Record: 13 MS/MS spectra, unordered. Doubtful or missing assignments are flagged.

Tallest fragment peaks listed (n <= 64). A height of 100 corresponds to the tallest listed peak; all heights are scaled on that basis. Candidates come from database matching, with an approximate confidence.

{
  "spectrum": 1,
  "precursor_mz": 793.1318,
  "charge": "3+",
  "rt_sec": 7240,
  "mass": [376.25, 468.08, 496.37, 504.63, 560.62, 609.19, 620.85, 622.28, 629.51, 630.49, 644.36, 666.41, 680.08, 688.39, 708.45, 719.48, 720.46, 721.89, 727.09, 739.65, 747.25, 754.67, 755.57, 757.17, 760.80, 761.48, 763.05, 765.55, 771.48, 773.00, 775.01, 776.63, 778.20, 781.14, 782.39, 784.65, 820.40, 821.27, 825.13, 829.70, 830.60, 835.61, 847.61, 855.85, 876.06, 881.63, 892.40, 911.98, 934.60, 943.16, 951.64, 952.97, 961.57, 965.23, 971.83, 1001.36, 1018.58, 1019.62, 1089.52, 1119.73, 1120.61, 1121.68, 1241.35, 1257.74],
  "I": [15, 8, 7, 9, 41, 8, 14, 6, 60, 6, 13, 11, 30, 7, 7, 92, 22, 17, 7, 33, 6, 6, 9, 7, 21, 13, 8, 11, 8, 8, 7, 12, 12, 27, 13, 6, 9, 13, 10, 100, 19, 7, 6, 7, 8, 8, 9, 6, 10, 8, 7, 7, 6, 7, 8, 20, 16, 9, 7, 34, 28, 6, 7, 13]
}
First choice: [TMT6plex]-LHIIEVGQPAAGNQPFVK[TMT6plex] with an M+1 precursor - very strong, 99%
Modified residues: a TMT 6/10/11-plex tag on the N-terminus and a TMT 6/10/11-plex tag on K18 | Calculated mass: 2375.3731 Da | Intensity explained: 63% | Cleavages seen: 14 of 17 | Stretches of unproven order: L1-I3, I4-E5
Fragment assignments: 829.70 b14(2+), 719.48 y4, 629.51 y10(2+), 560.62 b8(2+), 1119.73 b8, 680.08 b11(2+), 1120.61 b8 13C, 720.46 y4 13C, 1001.36 b17(2+), 721.89 y12(2+), 1018.58 y7, 376.25 y1, 644.36 b10(2+), 1257.74 y10, 765.55 b13(2+), 934.60 b6, 892.40 y15(2+), 1019.62 y7 13C, 771.48 y13(2+), 609.19 b9(2+), 1089.52 y8, 688.39 b4-H2O, 708.45 b12(2+), 835.61 b5, 496.37 b7(2+), 951.64 b16(2+), 622.28 y3, 847.61 y5, 961.57 y6

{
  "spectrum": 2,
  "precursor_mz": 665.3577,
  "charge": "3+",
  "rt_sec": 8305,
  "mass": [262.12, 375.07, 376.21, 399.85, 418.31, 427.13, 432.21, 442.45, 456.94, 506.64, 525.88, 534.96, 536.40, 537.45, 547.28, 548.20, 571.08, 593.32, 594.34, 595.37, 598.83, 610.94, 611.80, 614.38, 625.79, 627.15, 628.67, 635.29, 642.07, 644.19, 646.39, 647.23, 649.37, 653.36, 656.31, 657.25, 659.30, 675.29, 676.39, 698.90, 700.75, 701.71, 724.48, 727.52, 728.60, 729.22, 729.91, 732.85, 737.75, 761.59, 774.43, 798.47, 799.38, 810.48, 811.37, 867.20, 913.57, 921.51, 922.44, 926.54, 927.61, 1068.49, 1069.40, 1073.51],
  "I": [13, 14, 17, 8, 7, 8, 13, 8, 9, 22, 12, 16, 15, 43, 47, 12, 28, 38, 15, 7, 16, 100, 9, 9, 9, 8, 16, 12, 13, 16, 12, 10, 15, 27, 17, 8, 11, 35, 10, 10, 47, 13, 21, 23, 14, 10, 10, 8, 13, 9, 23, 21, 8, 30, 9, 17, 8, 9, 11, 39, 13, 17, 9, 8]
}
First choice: [TMT6plex]-IVGDLAQFM[Oxidation]VQN[Deamidated]GLSR - very strong, 99%
Modified residues: a TMT 6/10/11-plex tag on the N-terminus, oxidation on M9 and deamidation on N12 | Calculated mass: 1993.0506 Da | Intensity explained: 51% | Cleavages seen: 11 of 15 | Stretches of unproven order: I1-D4, S15-R16
Fragment assignments: 610.94 b9(2+), 547.28 y5, 537.45 b8(2+), 926.54 b7, 675.29 y6, 810.48 b13(2+), 727.52 b5, 774.43 y7, 724.48 b11(2+), 798.47 b6, 1068.49 y9, 867.20 b14(2+), 534.96 y9(2+), 598.83 y10(2+), 728.60 b5 13C, 262.12 y2, 432.21 y4, 927.61 b7 13C, 548.20 y5 13C, 676.39 y6 13C, 921.51 y8, 614.38 b4, 1069.40 y9 13C, 799.38 b6 13C, 399.85 b6(2+)

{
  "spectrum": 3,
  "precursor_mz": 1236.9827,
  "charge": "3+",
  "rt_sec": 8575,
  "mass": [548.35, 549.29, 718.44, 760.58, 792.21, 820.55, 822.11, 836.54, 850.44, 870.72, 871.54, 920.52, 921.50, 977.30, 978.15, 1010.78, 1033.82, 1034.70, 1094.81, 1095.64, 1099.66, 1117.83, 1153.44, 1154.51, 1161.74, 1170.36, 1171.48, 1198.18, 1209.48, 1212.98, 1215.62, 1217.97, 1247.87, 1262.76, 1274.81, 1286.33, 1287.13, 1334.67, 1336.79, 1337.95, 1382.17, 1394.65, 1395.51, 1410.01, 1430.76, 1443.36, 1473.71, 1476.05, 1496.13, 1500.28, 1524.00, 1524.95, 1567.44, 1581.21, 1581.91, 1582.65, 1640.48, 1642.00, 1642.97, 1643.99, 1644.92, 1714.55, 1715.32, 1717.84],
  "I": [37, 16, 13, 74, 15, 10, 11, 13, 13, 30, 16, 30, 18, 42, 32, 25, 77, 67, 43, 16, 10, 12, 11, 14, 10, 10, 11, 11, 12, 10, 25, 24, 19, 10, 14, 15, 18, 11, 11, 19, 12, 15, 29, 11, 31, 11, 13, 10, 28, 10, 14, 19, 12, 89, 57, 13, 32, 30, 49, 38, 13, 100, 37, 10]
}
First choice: [TMT6plex]-LQVEHPC[Carbamidomethyl]TEMVADVN[Deamidated]LPAAQLQIAMGIPLYR with an M+1 precursor - weak, 60% / [TMT6plex]-LQVEHPC[Carbamidomethyl]TEMVADVNLPAAQLQIAMGIPLYR with an M+2 precursor - very weak, 20% / [TMT6plex]-LQVEHPC[Carbamidomethyl]TEMVADVNLPAAQ[Deamidated]LQIAMGIPLYR with an M+1 precursor - very weak, 10% / other - very weak, 10%
A deamidated peptide is hard to tell from a heavier isotope of the unmodified one.
Fragment assignments, assuming the first: 1581.21 b27(2+), 977.30 b15(2+), 548.35 y4, 870.72 b13(2+), 920.52 y8, 1642.00 y15, 1496.13 b25(2+), 1217.97 b20(2+), 921.50 y8 13C, 549.29 y4 13C, 1394.65 b23(2+), 1274.81 y11, 836.54 b5, 718.44 y6, 1473.71 y13, 1161.74 y10

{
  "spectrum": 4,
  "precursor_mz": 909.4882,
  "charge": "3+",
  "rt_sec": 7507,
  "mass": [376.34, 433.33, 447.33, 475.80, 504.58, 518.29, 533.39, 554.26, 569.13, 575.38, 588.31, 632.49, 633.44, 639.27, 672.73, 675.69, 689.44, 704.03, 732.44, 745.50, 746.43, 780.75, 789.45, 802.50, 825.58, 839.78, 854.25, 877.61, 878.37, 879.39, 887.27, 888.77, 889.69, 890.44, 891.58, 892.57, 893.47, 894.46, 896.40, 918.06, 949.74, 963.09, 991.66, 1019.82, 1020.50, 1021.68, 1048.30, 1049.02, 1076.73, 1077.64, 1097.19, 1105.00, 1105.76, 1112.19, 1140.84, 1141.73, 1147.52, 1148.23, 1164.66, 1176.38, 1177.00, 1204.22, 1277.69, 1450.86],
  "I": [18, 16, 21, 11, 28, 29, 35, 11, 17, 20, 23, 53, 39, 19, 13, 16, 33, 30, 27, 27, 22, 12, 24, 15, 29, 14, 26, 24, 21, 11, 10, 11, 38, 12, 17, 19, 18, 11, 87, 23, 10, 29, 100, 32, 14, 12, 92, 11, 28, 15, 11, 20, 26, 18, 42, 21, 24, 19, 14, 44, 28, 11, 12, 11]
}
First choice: [TMT6plex]-LGEH[Carbamidomethyl]NIDVLEGNEQFINAAK[TMT6plex] - weak, 60% / [TMT6plex]-LGE[Carbamidomethyl]HNIDVLEGNEQFINAAK[TMT6plex] - very weak, 5% / other - very weak, 35%
The site of the modification is ambiguous.
Fragment assignments, assuming the first: 991.66 b15(2+), 1048.30 b16(2+), 632.49 y4, 1176.38 b19(2+), 1140.84 b18(2+), 533.39 b7(2+), 704.03 b10(2+), 518.29 y3, 732.44 b11(2+), 745.50 y5, 854.25 b13(2+), 789.45 b12(2+), 1147.52 b8-NH3, 918.06 b14(2+), 447.33 y2, 575.38 y8(2+), 1105.00 b17(2+), 892.57 y6, 639.27 b9(2+), 376.34 y1, 1020.50 y7, 1164.66 b8, 1277.69 b9, 475.80 b6(2+)

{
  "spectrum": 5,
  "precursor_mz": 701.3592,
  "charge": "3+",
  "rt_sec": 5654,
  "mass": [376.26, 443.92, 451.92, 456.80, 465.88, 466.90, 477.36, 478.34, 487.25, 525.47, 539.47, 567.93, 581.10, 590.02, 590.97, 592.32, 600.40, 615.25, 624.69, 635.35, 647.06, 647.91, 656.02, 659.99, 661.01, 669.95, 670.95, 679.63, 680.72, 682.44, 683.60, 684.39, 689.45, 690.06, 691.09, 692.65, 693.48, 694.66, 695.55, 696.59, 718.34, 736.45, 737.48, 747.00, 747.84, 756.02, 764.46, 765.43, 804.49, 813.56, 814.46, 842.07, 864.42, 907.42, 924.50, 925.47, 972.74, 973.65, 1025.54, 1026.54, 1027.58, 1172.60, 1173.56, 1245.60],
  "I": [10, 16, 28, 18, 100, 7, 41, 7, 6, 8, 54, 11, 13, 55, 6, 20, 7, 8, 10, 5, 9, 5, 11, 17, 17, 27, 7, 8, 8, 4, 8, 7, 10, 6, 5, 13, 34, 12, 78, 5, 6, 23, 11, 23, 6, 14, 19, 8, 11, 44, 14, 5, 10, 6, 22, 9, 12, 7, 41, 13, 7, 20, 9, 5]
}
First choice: [TMT6plex]-EIYTH[Carbamidomethyl]FTC[Carbamidomethyl]ATDTK[TMT6plex] - strong, 90%
Modified residues: a TMT 6/10/11-plex tag on the N-terminus, carbamidomethylation on H5, carbamidomethylation on C8 and a TMT 6/10/11-plex tag on K13 | Calculated mass: 2101.0556 Da | Intensity explained: 68% | Cleavages seen: 10 of 12 | Stretches of unproven order: E1-Y3
Fragment assignments: 465.88 b5(2+), 695.55 parent-H2O(3+), 590.02 b7(2+), 539.47 b6(2+), 813.56 b11(2+), 477.36 y2, 1025.54 y7, 693.48 y4, 669.95 b8(2+), 747.00 b10-H2O(2+), 736.45 b4, 924.50 y6, 1172.60 y8, 592.32 y3, 764.46 y5, 756.02 b10(2+), 1026.54 y7 13C, 694.66 y4 13C, 804.49 b11-H2O(2+), 737.48 b4 13C, 376.26 y1, 1173.56 y8 13C, 925.47 y6 13C, 765.43 y5 13C, 478.34 y2 13C, 907.42 y6-NH3, 718.34 b4-H2O, 635.35 b3

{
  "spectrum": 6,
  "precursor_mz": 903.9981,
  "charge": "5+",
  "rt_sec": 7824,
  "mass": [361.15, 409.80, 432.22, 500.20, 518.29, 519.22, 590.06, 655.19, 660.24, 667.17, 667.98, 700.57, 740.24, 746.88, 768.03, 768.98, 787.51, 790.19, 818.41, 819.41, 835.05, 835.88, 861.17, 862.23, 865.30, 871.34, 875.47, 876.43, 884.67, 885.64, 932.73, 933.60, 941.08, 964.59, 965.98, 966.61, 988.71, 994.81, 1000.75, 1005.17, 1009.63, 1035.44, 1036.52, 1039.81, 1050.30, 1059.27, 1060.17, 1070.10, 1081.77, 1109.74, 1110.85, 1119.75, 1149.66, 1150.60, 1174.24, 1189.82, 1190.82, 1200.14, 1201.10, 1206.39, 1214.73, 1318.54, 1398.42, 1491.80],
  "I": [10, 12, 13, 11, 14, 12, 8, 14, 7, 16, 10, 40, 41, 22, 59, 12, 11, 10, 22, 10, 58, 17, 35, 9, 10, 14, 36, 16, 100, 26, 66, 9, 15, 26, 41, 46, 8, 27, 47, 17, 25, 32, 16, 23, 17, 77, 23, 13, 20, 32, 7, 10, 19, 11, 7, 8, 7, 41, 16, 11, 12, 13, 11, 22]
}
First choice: [TMT6plex]-WTPPQDSGGREDIVYSVTC[Carbamidomethyl]EQC[Carbamidomethyl]WPESGEC[Carbamidomethyl]GPC[Carbamidomethyl]EASVR with an M+1 precursor - strong, 85% / other - very weak, 15%
Modified residues: a TMT 6/10/11-plex tag on the N-terminus, carbamidomethylation on C19, carbamidomethylation on C22, carbamidomethylation on C29 and carbamidomethylation on C32 | Calculated mass: 4513.9511 Da | Intensity explained: 50% | Cleavages seen: 16 of 36 | Stretches of unproven order: W1-I13, P24-E28, P31-E33, S35-R37
Fragment assignments: 884.67 b14(2+), 1059.27 b17(2+), 768.03 y14(2+), 835.05 b13(2+), 1200.14 y20(2+), 965.98 b15(2+), 875.47 y8, 861.17 y15(2+), 1035.44 y9, 1109.74 b18(2+), 1009.63 b16(2+), 818.41 y7, 1149.66 y19(2+), 1005.17 y17(2+), 876.43 y8 13C, 1036.52 y9 13C, 941.08 y16(2+), 518.29 y9(2+), 1318.54 b21(2+), 432.22 y4, 409.80 y7(2+), 1398.42 b22(2+), 819.41 y7 13C, 361.15 y3, 1189.82 b19(2+)

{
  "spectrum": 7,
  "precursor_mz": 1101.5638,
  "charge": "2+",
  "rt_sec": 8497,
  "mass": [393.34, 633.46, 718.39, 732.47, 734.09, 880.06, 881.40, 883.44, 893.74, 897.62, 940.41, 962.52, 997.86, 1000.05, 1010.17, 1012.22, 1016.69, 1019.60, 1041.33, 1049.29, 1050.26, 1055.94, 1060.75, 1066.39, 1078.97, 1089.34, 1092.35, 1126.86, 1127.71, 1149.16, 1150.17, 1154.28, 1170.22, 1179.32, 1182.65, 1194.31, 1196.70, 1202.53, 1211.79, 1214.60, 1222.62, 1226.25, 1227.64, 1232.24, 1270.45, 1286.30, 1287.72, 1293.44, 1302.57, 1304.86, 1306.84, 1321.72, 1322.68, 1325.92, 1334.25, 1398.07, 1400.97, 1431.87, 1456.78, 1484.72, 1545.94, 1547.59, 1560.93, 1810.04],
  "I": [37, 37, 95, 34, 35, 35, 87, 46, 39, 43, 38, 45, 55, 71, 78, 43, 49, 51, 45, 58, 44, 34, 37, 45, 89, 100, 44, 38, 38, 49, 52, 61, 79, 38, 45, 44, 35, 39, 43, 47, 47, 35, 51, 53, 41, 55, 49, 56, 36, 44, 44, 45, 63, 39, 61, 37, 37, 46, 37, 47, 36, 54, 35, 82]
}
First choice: [TMT6plex]-GGAAGATSLC[Carbamidomethyl]FVYPLDFAR - moderate, 75% / other - very weak, 25%
Fragment assignments: 718.39 y6, 881.40 y7, 1810.04 b16, 1287.72 y10, 1222.62 b11, 1484.72 b13, 1321.72 b12, 1092.35 parent-H2O(2+), 393.34 y3

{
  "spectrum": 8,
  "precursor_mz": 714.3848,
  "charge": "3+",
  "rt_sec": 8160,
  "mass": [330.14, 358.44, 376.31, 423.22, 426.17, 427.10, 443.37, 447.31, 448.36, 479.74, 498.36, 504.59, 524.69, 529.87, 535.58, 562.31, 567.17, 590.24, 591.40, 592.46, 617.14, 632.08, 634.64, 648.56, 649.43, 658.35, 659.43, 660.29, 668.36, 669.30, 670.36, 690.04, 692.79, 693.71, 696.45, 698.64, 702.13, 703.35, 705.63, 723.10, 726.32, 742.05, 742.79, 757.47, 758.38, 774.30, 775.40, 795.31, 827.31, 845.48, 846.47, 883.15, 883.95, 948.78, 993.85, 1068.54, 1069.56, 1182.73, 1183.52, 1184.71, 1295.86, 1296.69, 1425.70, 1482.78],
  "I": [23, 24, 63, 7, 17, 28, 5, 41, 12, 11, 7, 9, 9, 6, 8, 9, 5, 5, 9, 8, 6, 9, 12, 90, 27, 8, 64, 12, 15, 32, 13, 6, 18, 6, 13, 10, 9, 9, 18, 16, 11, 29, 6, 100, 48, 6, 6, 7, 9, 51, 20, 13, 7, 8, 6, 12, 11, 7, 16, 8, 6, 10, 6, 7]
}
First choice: [TMT6plex]-VDVDVPDVN[Deamidated]IEGPDAK[TMT6plex] - moderate, 80% / other - very weak, 20%
Fragment assignments: 757.47 b5, 648.56 b10(2+), 659.43 y4, 376.31 y1, 845.48 y6, 758.38 b5 13C, 447.31 y2, 742.05 b12(2+), 330.14 y4(2+) or b4(2+), 846.47 y6 13C, 692.79 y11(2+), 1183.52 b9, 448.36 y2 13C, 660.29 y4 13C, 1068.54 b8, 479.74 y7(2+), 1296.69 b10, 562.31 y3, 1184.71 b9 13C, 658.35 b4, 423.22 y6(2+), 1482.78 b12, 1425.70 b11

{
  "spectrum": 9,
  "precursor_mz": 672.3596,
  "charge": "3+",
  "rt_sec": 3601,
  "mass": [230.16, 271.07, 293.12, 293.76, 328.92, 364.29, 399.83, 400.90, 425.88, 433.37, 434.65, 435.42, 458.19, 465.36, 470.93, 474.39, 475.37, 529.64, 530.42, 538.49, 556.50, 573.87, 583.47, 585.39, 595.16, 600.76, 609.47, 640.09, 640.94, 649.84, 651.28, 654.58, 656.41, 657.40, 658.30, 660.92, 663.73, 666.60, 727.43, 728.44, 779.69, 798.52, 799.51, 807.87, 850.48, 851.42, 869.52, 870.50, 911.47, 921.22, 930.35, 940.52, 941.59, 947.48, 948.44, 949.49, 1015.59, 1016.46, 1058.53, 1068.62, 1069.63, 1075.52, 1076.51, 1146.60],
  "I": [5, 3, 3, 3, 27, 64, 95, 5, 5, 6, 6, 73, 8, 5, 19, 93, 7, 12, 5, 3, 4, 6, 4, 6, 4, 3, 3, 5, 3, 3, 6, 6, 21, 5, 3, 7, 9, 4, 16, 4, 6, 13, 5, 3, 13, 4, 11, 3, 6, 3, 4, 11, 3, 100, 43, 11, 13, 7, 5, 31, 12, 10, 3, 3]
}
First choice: [TMT6plex]-GQVAAAAAAQPPASHGPER - very strong, 99%
Modified residues: a TMT 6/10/11-plex tag on the N-terminus | Calculated mass: 2014.0547 Da | Intensity explained: 81% | Cleavages seen: 11 of 18 | Stretches of unproven order: G1-A4, P12-H15, P17-E18
Fragment assignments: 947.48 y9, 399.83 b7(2+), 474.39 y9(2+), 435.42 b8(2+), 364.29 b6(2+), 948.44 y9 13C, 1068.62 b10, 328.92 b5(2+), 656.41 b5, 470.93 b9(2+), 727.43 b6, 850.48 y8, 798.52 b7, 1069.63 b10 13C, 940.52 b9, 869.52 b8, 1075.52 y10, 458.19 y4, 573.87 y11(2+), 585.39 b4, 799.51 b7 13C, 657.40 b5 13C, 1058.53 y10-NH3, 583.47 b11(2+), 728.44 b6 13C, 870.50 b8 13C, 1146.60 y11, 941.59 b9 13C, 609.47 y12(2+), 921.22 b18(2+), 538.49 y10(2+), 1076.51 y10 13C, 807.87 b16(2+)

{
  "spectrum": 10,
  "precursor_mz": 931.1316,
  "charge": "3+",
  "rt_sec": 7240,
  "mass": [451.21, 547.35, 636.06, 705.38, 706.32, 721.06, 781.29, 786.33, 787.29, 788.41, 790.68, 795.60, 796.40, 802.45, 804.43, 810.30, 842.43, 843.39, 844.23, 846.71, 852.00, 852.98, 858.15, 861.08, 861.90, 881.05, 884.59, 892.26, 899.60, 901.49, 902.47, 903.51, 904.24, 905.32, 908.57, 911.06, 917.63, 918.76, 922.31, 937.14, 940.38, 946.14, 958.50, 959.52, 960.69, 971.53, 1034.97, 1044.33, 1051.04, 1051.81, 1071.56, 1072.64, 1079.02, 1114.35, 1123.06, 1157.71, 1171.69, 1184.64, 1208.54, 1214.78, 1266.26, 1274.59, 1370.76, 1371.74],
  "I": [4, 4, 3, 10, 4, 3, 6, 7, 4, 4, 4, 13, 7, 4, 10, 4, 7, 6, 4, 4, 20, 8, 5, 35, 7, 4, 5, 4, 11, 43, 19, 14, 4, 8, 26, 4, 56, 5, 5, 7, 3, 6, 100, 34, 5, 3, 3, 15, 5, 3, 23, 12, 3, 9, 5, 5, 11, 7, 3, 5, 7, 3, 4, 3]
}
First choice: ESFSPEEK[TMT6plex]EEGELIGPVGTGLDSR - very strong, 99%
Modified residues: a TMT 6/10/11-plex tag on K8 | Calculated mass: 2790.3762 Da | Intensity explained: 66% | Cleavages seen: 10 of 23 | Stretches of unproven order: E1-F3, P5-E10, G11-E12, G18-T19, G20-R24
Fragment assignments: 958.50 y10, 917.63 b14(2+), 901.49 y9, 861.08 b13(2+), 959.52 y10 13C, 908.57 b14-H2O(2+), 1071.56 y11, 852.00 b13-H2O(2+), 902.47 y9 13C, 1044.33 b17(2+), 795.60 b12-H2O(2+), 705.38 y7, 804.43 y8, 1184.64 y12, 946.14 b15(2+), 1214.78 y21(2+), 451.21 b4, 788.41 b7-H2O, 1370.76 y14, 706.32 y7 13C, 547.35 y5, 1274.59 b9-H2O, 1371.74 y14 13C

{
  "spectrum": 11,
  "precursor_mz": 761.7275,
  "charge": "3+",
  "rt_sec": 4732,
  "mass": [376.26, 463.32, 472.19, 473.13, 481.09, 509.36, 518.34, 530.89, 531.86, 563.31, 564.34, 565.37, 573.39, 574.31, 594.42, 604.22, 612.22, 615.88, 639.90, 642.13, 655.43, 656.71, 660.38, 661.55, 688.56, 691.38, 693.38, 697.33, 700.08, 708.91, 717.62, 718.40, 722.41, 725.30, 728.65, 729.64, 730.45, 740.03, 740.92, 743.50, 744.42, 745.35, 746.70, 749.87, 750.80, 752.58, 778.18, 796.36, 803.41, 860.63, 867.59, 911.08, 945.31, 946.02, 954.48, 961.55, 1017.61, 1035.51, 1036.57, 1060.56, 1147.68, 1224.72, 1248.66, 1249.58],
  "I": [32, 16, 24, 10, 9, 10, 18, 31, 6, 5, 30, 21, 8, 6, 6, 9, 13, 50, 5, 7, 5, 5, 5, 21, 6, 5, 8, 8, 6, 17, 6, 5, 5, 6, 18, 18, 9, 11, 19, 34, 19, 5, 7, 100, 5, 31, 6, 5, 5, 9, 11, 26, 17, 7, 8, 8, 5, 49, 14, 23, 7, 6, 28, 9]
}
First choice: [TMT6plex]-Q[Deamidated]NQTTSAVSTPASSETSK[TMT6plex] - weak, 55% / [TMT6plex]-QN[Deamidated]QTTSAVSTPASSETSK[TMT6plex] - very weak, 35% / [TMT6plex]-QNQ[Deamidated]TTSAVSTPASSETSK[TMT6plex] - very weak, 10%
The site of the modification is ambiguous.
Fragment assignments, assuming the first: 615.88 b10-H2O(2+), 1035.51 y8, 743.50 b13-H2O(2+), 376.26 y1, 530.89 b8(2+), 752.58 b13(2+), 564.34 y3, 1248.66 b10, 911.08 b16(2+), 1060.56 b8, 740.92 y13(2+), 518.34 y8(2+), 708.91 b12(2+), 463.32 y2, 1036.57 y8 13C, 612.22 y10(2+), 867.59 y6, 860.63 b15(2+), 1249.58 b10 13C, 961.55 b7, 697.33 y12(2+), 573.39 a3, 693.38 y4, 1147.68 b9, 803.41 b5, 1017.61 y8-H2O

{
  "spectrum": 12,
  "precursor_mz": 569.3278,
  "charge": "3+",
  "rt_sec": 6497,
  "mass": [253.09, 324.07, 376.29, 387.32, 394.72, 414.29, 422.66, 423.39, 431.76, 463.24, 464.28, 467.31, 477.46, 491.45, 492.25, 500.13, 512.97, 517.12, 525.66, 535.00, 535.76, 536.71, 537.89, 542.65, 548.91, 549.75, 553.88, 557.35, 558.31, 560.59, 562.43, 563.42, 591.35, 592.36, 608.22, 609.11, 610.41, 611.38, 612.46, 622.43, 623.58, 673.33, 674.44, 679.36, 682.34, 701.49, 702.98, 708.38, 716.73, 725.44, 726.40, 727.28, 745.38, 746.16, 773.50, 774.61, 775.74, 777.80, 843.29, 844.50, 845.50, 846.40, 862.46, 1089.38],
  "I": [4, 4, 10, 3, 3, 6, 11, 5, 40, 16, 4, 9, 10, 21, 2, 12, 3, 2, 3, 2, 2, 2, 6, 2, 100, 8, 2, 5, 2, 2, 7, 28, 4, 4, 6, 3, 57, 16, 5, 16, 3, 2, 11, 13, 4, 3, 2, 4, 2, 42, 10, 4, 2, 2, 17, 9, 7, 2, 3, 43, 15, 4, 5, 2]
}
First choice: [TMT6plex]-IAPYVAHN[Deamidated]FSK[TMT6plex] - very strong, 99%
Modified residues: a TMT 6/10/11-plex tag on the N-terminus, deamidation on N8 and a TMT 6/10/11-plex tag on K11 | Calculated mass: 1704.9605 Da | Intensity explained: 76% | Cleavages seen: 9 of 10 | Stretches of unproven order: P3-Y4
Fragment assignments: 548.91 b8(2+), 610.41 y3, 844.50 b6, 725.44 y4, 431.76 y5(2+), 563.42 parent-H2O(3+), 491.45 b7(2+), 773.50 b5, 611.38 y3 13C, 463.24 y2, 622.43 b9(2+), 845.50 b6 13C, 674.44 b4, 422.66 b6(2+) or y5-H2O(2+), 726.40 y4 13C, 376.29 y1, 774.61 b5 13C, 467.31 y6(2+), 414.29 b2, 862.46 y5, 708.38 y4-NH3, 592.36 y3-H2O, 682.34 y10(2+), 464.28 y2 13C, 387.32 b5(2+)

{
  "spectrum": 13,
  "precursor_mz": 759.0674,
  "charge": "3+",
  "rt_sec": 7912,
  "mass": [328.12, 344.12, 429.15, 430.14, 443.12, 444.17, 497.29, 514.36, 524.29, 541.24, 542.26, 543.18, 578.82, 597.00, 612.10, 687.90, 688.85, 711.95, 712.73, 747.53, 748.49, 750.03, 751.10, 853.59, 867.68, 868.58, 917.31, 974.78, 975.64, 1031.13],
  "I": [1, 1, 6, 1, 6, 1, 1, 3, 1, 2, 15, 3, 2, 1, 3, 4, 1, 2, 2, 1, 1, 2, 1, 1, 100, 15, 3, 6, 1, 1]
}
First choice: VDIDVPDVNVQGPDWHLK[TMT6plex] - strong, 90%
Modified residues: a TMT 6/10/11-plex tag on K18 | Calculated mass: 2274.1847 Da | Intensity explained: 75% | Cleavages seen: 4 of 17 | Stretches of unproven order: V1-D2, P6-K18
Fragment assignments: 867.68 y13(2+), 542.26 b5, 443.12 b4, 974.78 y15(2+), 687.90 y16(3+), 514.36 a5, 543.18 b5 13C, 917.31 y14(2+), 444.17 b4 13C

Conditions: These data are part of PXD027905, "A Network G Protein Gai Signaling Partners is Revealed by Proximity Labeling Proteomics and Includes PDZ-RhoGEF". Organism(s): Homo sapiens. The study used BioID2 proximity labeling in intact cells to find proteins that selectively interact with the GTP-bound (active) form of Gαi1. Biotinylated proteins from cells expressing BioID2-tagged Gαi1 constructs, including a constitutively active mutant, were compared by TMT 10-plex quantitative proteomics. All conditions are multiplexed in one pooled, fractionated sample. The proteins had been digested by trypsin. Spectra from Orbitrap Fusion, fragmentation method CID. The fragment scans are low resolution (about ±0.5 m/z).